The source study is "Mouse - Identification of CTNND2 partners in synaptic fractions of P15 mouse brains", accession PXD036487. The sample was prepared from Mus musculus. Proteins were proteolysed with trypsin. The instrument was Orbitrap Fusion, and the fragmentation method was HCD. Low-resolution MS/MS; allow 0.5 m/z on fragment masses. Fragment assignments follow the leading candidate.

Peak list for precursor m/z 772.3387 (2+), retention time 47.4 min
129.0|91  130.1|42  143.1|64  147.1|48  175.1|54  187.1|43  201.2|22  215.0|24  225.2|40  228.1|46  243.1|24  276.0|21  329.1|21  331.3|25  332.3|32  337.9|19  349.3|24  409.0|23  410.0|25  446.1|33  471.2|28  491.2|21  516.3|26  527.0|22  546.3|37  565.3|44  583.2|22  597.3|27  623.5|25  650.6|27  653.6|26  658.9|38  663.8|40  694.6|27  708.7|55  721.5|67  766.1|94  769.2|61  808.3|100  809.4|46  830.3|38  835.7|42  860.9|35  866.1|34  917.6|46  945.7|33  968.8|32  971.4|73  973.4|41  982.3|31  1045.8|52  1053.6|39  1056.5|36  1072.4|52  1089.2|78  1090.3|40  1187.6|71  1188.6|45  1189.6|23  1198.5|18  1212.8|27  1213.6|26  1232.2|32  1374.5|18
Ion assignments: y1 +R at 175.1, y3 +CA at 349.3, y5 +TD at 565.3, y7 +GV at 721.5, y8 +S at 808.3, y9 +Y at 971.4, y10 +T at 1072.4, y11 +D at 1187.6, y12(2+) +E at 658.9, b3 +GLG at 228.1, a2 at 143.1, a4 at 329.1, y8+i at 809.4, y11+i at 1188.6
Best candidate: GLGEDTYSGVTDCAR
Assignment confidence: 0.99
Mods: none | Precursor mass error: +0.5 ppm | Matched intensity: 30% | Cleavages seen: 9 of 14 | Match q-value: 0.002 | Protein match: Mitochondrial glutamate carrier 2 (Slc25a18, Q9DB41) | Organism: Mus musculus | Precursor neutral mass: 1542.663 Da | Residues whose order the peaks leave open: G1-G3, G9-V10, T11-D12, C13-A14